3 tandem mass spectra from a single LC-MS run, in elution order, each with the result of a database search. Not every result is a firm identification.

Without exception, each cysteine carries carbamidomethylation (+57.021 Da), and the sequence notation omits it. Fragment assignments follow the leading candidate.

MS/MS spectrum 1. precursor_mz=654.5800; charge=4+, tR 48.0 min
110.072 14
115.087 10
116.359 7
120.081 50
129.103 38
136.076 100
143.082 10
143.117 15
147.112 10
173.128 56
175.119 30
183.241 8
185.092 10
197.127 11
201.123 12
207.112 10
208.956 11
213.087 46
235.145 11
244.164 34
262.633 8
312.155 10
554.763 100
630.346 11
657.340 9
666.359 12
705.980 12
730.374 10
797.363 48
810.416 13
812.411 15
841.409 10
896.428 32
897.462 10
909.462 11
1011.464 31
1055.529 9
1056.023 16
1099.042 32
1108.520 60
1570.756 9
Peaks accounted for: no ion series assigned
Best match: not identified

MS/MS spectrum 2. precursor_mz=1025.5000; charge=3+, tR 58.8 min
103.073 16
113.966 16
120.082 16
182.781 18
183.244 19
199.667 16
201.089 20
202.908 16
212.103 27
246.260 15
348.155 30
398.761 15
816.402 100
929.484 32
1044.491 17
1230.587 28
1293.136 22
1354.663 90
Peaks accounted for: no ion series assigned
Best match: no reliable match

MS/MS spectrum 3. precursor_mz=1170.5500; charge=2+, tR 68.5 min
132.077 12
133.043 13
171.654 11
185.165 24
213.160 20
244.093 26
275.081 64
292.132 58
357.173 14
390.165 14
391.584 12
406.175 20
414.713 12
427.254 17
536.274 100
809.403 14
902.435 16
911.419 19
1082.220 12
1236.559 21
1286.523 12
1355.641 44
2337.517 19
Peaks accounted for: no ion series assigned
Best match: unknown

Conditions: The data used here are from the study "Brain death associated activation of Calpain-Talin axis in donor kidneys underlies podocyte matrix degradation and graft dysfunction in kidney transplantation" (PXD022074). In terms of species, the sample is from Homo sapiens. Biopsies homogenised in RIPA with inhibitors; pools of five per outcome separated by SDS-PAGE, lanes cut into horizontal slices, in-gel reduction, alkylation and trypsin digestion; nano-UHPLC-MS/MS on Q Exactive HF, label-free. Recorded for this sample: run type: fraction series; material: kidney cortex biopsy, pooled; fraction: gel slice 17. Proteins were cut into peptides with trypsin. Instrument: Q Exactive HF.